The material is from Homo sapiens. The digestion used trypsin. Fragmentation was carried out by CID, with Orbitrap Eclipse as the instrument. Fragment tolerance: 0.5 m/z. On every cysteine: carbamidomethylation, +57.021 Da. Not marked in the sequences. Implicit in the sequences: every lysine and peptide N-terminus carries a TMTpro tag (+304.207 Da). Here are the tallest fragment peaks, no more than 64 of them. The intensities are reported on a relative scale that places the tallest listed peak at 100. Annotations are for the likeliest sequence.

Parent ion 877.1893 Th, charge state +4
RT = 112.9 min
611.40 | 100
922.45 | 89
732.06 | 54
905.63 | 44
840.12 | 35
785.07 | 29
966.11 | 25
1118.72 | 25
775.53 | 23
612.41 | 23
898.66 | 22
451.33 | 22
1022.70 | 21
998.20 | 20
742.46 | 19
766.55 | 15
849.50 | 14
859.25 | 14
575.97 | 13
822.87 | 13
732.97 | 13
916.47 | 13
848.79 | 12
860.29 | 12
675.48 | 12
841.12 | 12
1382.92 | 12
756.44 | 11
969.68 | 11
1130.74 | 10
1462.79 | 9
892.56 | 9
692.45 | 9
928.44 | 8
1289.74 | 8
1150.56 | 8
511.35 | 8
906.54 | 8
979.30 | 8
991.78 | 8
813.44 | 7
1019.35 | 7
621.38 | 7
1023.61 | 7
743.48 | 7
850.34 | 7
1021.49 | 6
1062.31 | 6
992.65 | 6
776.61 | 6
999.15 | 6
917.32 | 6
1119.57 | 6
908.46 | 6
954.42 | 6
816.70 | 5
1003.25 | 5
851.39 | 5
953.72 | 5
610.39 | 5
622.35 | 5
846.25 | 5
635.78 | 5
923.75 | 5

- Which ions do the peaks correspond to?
  451.33 y1
611.40 y2
742.46 y3
813.44 y4
928.44 y5
635.78 y8++
692.45 y9++
756.44 y10++
785.07 y11++
979.30 y14++
1022.70 y15++
908.46 b5
1021.49 b6
1150.56 b7
575.97 b7++
675.48 b9++
1462.79 b10
732.06 b10++
775.53 b11++
969.68 b14++
998.20 b15++
1062.31 b16++
1118.72 b17++
1289.74 b20++
1382.92 b22++
840.12 b12-H2O++ or y12-H2O++
848.79 y12++ or b12++
905.63 y13++ or b13++
612.41 y2 isotope
743.48 y3 isotope

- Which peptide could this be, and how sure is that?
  {"ESEEELEAQISFLQGQLNDLDAMCK": "99%"}

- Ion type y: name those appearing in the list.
  y1, y2, y3, y4, y5, y8, y9, y10, y11, y14 and y15.